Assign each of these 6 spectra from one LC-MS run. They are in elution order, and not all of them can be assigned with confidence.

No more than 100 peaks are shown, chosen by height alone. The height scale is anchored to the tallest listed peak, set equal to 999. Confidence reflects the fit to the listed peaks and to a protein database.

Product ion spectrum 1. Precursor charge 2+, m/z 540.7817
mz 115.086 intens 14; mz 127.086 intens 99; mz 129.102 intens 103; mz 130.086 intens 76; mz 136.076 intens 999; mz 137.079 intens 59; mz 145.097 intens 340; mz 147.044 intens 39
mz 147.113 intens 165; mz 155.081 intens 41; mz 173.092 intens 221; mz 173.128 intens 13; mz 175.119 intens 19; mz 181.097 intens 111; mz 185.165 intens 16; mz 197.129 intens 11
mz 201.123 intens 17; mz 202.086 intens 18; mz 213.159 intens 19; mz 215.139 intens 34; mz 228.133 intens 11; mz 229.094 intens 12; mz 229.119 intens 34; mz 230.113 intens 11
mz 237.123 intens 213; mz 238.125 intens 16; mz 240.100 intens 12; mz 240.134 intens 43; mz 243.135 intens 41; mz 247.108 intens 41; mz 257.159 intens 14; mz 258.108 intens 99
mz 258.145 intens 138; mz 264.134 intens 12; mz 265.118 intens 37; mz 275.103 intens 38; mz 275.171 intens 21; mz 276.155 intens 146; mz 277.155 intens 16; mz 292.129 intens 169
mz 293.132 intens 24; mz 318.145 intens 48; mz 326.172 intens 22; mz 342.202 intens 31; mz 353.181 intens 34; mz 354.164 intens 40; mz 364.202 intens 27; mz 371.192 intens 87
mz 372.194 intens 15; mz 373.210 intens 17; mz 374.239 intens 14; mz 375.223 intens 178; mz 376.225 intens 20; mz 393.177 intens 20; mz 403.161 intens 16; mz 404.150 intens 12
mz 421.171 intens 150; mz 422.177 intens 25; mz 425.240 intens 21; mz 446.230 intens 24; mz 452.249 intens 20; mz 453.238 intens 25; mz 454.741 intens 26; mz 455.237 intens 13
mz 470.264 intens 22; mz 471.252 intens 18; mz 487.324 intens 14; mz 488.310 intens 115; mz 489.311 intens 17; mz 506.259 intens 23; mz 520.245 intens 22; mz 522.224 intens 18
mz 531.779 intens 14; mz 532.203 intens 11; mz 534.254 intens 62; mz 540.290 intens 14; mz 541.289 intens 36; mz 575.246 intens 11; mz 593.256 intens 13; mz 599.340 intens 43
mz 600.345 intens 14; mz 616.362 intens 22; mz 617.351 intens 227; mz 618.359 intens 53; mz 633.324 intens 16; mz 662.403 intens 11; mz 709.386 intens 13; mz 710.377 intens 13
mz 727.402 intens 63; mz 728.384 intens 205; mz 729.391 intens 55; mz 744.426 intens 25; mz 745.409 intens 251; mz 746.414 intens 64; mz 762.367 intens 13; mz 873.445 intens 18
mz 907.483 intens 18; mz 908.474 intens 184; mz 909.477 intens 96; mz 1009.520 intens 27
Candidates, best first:
1. ATYQEIVQ[Deamidated]K 0.95
Precursor error: -1.0 ppm
Explained intensity: 85%
Backbone bonds with an ion: 8 of 8
Order not shown by the fragments: none
Fragment ions:
136.076 imm(Y)
145.097 a2
745.409 y6
617.351 y5
173.092 b2
237.123 int(TY-CO)
728.384 y6-NH3
908.474 y7
375.223 y3
292.129 int(YQ)
147.113 y1
421.171 int(YQE)
276.155 y2
258.145 y2-H2O
488.310 y4
129.102 y1-H2O
258.108 int(QE)
909.477 y7 isotope
371.192 int(QEI)
130.086 y1-NH3
746.414 y6 isotope
727.402 y6-H2O
534.254 int(YQEI)
137.079 imm(Y) isotope
729.391 y6-NH3 isotope
618.359 y5 isotope
318.145 b3-H2O
599.340 y5-H2O
155.081 b2-H2O
247.108 int(TY-H2O)
243.135 int(EI)
265.118 int(TY)
229.119 int(VQ[Deamidated])
353.181 int(QEI-H2O)
215.139 int(EI-CO)
342.202 int(EIV)
1009.520 y8
364.202 y6-H2O(2+)
454.741 y7(2+)
422.177 int(YQE) isotope
446.230 y7-NH3(2+)
293.132 int(YQ) isotope
470.264 int(QEIV)
393.177 int(TYQ)
376.225 y3 isotope
213.159 int(IV)
489.311 y4 isotope
373.210 y6(2+)
201.123 int(VQ[Deamidated]-CO)
238.125 int(TY-CO) isotope
403.161 int(YQE-H2O)
277.155 y2 isotope
185.165 int(IV-CO)
372.194 int(QEI) isotope
600.345 y5-H2O isotope
531.779 parent-H2O(2+)
593.256 b5
264.134 int(YQ-CO)
575.246 b5-H2O
230.113 int(QE-CO)

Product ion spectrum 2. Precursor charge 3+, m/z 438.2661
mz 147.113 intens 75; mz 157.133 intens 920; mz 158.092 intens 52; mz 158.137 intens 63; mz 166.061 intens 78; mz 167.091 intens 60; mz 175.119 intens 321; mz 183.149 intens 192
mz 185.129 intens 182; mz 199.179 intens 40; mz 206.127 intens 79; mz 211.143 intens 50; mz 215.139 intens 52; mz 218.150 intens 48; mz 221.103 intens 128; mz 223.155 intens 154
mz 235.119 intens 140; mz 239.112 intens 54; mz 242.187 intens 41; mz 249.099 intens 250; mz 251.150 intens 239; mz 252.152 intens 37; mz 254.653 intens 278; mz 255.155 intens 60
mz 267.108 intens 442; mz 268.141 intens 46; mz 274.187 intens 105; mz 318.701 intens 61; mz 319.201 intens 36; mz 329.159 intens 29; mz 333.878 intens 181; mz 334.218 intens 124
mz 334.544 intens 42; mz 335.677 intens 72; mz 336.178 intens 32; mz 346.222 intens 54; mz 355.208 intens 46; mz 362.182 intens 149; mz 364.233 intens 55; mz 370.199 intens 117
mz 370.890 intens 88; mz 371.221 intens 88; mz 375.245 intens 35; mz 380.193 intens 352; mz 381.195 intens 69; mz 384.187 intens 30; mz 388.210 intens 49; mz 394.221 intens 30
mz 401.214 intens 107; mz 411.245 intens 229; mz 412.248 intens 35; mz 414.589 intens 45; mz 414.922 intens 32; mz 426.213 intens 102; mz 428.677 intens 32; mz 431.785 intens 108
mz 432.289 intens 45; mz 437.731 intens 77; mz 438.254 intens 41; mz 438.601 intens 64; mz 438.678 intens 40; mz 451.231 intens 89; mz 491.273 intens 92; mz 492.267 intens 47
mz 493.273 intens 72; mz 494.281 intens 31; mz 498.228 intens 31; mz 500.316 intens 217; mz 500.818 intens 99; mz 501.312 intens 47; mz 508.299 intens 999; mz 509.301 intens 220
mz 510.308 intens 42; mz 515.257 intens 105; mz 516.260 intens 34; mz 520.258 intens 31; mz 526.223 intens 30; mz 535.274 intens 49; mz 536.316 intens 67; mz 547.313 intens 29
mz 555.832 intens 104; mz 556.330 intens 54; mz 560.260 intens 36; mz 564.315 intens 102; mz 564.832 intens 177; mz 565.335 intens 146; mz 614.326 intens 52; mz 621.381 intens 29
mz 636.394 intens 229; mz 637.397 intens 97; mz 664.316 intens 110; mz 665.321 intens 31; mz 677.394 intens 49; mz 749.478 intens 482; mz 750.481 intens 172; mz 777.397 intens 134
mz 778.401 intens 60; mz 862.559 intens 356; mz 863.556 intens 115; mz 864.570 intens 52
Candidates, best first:
1. AIEHLLKPHVR 0.99
Precursor error: -0.8 ppm
Explained intensity: 76%
Backbone bonds with an ion: 10 of 10
Order not shown by the fragments: none
Fragment ions:
508.299 y4
157.133 a2
749.478 y6
267.108 int(EH)
862.559 y7
380.193 int(IEH)
175.119 y1
254.653 y4(2+)
249.099 int(EH-H2O)
251.150 int(HL)
411.245 y3
636.394 y5
509.301 y4 isotope
500.316 y8(2+)
185.129 b2
333.878 y8(3+)
564.832 y9(2+)
750.481 y6 isotope
223.155 int(HL-CO)
362.182 int(IEH-H2O)
565.335 y9(2+) isotope
235.119 int(PH)
863.556 y7 isotope
431.785 y7(2+)
274.187 y2
555.832 y9-H2O(2+)
564.315 b5
500.818 y8(2+) isotope
637.397 y5 isotope
491.273 y4-NH3
451.231 b4
206.127 y3(2+)
493.273 int(IEHL)
381.195 int(IEH) isotope
536.316 a5
158.137 a2 isotope
318.701 y5(2+)
255.155 y4(2+) isotope
364.233 int(HLL)
556.330 y9-H2O(2+) isotope
239.112 int(EH-CO)
158.092 y1-NH3
677.394 b6
432.289 y7(2+) isotope
414.589 y10(3+)
510.308 y4 2nd isotope
242.187 int(LK)
252.152 int(HL) isotope
319.201 y5(2+) isotope
375.245 y6(2+)
412.248 y3 isotope
414.922 y10(3+) isotope
494.281 int(IEHL) isotope
394.221 y3-NH3
621.381 y10(2+)

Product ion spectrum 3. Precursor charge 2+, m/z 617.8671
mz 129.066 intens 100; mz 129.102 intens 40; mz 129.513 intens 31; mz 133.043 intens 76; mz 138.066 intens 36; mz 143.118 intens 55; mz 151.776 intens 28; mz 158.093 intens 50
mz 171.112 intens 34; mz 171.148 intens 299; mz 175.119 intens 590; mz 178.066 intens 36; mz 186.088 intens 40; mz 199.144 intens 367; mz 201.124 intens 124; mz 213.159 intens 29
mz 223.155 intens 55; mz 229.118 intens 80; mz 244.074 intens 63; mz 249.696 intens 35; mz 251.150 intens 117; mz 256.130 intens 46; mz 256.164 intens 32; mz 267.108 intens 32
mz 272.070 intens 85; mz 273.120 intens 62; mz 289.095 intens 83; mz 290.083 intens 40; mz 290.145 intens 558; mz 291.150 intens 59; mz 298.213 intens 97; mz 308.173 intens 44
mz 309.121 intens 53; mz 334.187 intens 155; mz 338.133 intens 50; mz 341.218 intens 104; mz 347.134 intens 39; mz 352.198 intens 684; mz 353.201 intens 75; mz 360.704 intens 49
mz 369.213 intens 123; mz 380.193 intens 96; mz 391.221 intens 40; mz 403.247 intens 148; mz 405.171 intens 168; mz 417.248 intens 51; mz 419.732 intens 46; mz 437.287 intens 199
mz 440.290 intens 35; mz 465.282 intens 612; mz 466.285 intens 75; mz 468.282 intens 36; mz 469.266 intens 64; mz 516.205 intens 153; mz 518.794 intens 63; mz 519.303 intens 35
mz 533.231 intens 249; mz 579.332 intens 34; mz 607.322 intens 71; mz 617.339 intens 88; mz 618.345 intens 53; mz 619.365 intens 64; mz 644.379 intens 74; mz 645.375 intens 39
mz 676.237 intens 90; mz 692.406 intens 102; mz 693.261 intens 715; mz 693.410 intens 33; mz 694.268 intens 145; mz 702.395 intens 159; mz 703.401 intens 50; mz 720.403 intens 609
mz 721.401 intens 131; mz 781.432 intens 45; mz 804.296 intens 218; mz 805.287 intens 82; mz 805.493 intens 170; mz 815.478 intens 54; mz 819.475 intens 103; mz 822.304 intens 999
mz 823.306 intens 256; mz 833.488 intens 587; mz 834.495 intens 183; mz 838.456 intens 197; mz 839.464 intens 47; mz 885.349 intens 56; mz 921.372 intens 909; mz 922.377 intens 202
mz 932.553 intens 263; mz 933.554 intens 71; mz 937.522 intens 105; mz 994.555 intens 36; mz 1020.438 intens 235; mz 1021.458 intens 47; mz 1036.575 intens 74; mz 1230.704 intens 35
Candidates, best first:
1. VVVVGHGAELVR 0.99
Precursor error: +0.2 ppm
Explained intensity: 15%
Backbone bonds with an ion: 6 of 11
Order not shown by the fragments: G7-V11
Fragment ions:
175.119 y1
199.144 b2
171.148 a2
838.456 y8
937.522 y9
298.213 b3
1036.575 y10
644.379 y6
469.266 y9(2+)
518.794 y10(2+)
158.093 y1-NH3
839.464 y8 isotope
419.732 y8(2+)
781.432 y7
391.221 y7(2+)

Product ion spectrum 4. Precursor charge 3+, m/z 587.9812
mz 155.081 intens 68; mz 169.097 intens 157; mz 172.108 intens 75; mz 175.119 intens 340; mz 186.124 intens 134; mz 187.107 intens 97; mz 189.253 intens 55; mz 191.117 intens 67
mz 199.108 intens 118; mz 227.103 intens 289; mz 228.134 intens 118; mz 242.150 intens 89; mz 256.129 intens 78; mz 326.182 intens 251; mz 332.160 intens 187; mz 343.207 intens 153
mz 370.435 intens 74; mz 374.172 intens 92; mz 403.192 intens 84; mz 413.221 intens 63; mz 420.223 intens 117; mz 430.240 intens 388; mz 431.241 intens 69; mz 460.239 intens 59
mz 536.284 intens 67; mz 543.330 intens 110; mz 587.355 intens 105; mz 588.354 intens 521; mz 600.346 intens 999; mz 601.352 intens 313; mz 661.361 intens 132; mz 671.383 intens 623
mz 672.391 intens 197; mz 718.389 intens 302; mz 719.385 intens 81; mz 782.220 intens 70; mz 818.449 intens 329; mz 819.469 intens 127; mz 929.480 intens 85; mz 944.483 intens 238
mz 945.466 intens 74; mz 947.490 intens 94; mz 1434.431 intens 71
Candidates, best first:
1. [Carbamidomethyl]-YKAVAAGPEFAGLSPAR 0.40
2. YK[Carbamidomethyl]AVAAGPEFAGLSPAR 0.30
Fragment ions, taking the likeliest candidate:
600.346 y6
671.383 y7
430.240 y4
175.119 y1
818.449 y8
601.352 y6 isotope
718.389 b7
227.103 int(PE)
326.182 y3-NH3
944.483 b9
672.391 y7 isotope
332.160 b2-NH3
169.097 int(PA)
343.207 y3
661.361 b6
199.108 int(PE-CO)
420.223 b3
543.330 y5
947.490 y9
374.172 int(PEF)
242.150 int(AVA)
929.480 y9-H2O
256.129 int(SPA)
172.108 y3(2+)
431.241 y4 isotope
155.081 int(GP)

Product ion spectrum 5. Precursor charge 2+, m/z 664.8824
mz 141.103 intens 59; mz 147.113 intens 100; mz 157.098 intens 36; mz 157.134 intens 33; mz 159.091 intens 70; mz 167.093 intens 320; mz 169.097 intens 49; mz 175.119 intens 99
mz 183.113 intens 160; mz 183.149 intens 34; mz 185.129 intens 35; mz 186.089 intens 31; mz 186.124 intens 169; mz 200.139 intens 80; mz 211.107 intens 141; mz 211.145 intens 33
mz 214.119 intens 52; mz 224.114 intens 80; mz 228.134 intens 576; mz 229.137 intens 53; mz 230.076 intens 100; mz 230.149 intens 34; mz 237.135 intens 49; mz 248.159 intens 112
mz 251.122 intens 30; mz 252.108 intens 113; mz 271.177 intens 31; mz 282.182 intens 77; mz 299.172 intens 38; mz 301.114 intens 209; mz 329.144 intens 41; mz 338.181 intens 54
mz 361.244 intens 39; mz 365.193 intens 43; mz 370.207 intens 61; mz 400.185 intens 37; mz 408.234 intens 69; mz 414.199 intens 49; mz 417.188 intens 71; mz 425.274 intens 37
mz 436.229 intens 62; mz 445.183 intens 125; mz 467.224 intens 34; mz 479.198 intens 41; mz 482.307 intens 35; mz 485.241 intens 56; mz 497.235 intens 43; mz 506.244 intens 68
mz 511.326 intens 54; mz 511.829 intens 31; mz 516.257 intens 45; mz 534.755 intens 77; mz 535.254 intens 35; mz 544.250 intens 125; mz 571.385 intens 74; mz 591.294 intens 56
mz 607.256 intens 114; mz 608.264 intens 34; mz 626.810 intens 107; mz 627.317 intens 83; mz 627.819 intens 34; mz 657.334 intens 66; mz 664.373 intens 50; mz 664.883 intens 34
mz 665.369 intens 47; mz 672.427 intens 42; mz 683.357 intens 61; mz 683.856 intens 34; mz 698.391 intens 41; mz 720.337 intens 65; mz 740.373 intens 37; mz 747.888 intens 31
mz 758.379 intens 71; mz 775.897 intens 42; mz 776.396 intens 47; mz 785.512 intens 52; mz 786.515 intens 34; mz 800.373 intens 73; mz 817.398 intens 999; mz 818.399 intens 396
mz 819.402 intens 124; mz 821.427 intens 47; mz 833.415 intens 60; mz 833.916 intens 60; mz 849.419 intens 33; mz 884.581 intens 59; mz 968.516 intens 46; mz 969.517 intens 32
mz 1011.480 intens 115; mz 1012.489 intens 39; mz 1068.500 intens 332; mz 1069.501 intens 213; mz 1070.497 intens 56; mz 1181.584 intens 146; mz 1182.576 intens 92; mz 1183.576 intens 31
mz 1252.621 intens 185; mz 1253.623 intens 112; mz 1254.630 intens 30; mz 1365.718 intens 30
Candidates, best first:
1. SGYHVITPLLTK 0.90
Precursor error: +0.2 ppm
Explained intensity: 14%
Backbone bonds with an ion: 8 of 11
Order not shown by the fragments: S1-Y3, P8-L9
Fragment ions:
544.250 b5
445.183 b4
248.159 y2
147.113 y1
571.385 y5
758.379 b7
417.188 a4
657.334 b6
884.581 y8
511.326 y9(2+)
785.512 y7
968.516 b9
516.257 a5
672.427 y6
361.244 y3
740.373 b7-H2O
664.883 parent(2+)
230.149 y2-H2O
786.515 y7 isotope
969.517 b9 isotope
511.829 y9(2+) isotope

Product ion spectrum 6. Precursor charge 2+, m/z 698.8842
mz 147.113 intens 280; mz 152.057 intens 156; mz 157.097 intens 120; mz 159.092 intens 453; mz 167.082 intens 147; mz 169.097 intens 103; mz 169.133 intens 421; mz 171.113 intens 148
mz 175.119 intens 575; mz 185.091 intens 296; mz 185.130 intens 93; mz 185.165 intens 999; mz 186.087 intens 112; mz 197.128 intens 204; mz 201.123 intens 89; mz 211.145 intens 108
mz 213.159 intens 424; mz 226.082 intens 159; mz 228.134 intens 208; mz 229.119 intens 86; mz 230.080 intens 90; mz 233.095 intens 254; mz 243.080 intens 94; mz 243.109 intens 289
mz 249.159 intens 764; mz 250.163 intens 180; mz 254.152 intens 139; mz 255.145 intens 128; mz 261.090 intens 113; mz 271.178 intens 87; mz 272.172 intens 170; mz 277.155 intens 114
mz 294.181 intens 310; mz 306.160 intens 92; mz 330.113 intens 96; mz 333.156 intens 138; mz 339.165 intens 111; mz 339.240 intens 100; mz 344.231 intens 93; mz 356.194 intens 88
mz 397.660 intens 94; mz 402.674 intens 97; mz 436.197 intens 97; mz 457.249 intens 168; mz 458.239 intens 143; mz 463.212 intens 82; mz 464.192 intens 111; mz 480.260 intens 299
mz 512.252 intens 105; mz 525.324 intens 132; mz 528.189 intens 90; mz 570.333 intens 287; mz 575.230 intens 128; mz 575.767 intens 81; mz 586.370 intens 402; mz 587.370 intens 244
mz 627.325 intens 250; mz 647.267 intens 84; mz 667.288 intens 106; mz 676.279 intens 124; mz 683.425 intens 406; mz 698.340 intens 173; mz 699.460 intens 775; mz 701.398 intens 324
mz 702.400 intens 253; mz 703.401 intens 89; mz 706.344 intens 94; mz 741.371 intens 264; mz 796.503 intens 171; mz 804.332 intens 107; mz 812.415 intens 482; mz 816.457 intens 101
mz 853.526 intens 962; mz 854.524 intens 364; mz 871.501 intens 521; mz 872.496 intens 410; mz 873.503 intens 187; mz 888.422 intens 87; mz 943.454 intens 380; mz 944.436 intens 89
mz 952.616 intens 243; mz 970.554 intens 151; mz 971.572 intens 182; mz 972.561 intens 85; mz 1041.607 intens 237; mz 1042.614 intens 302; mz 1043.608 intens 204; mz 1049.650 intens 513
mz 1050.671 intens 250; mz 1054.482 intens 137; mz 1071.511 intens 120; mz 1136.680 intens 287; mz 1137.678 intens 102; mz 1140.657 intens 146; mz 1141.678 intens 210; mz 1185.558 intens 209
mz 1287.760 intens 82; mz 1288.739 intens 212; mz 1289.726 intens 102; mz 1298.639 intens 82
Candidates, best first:
1. EMSPVGLLLNAPR 0.99
Precursor error: -0.4 ppm
Explained intensity: 23%
Backbone bonds with an ion: 9 of 12
Order not shown by the fragments: E1-M2, P4-V5, N10-A11
Fragment ions:
853.526 y8
175.119 y1
1049.650 y10
683.425 y6
854.524 y8 isotope
570.333 y5
1136.680 y11
233.095 a2
796.503 y7
272.172 y2
457.249 y4
254.152 int(PVG)
525.324 y10(2+)
255.145 y2-NH3
261.090 b2
1137.678 y11 isotope
330.113 b3-H2O
243.080 b2-H2O

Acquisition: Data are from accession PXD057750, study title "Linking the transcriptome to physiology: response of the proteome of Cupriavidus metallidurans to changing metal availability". Sample source (organism): Cupriavidus metallidurans CH34. Ultrasonication, ultracentrifugation into soluble and membrane fractions, SP3 digestion with trypsin/Lys-C, C18 cleanup; 180 min nanoLC gradient, Orbitrap Exploris 480 with FAIMS, label-free. Experimental condition: medium: Tris-buffered mineral salt medium with sodium gluconate. The protease used was trypsin. MS2 spectra: HCD, acquired on Orbitrap Exploris 480.